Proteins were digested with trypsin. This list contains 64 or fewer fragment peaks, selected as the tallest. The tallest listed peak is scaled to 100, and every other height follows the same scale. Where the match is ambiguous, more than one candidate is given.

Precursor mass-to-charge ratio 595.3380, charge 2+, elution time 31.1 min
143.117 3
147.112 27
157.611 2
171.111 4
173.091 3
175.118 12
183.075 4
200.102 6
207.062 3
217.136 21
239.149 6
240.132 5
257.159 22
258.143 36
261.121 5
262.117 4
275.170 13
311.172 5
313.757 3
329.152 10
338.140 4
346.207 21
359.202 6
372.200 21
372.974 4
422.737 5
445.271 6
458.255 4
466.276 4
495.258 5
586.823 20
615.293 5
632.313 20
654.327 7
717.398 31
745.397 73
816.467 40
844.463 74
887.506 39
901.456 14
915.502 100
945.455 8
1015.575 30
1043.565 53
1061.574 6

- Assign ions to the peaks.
  143.117 internal VA-CO, 147.112 y1+, 171.111 internal VA, 200.102 internal AQ, 257.159 y2-H2O+, 258.143 y2-NH3+, 261.121 internal PY, 275.170 y2+, 346.207 y3+, 372.200 b3+, 422.737 b7++, 445.271 y4+, 458.255 b8++, 586.823 precursor-NH3++, 632.313 b5+, 717.398 a6+, 745.397 b6+, 816.467 a7+, 844.463 b7+, 887.506 a8+, 915.502 b8+, 1043.565 b9+

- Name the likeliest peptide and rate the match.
  SQRPYIVAQK, confident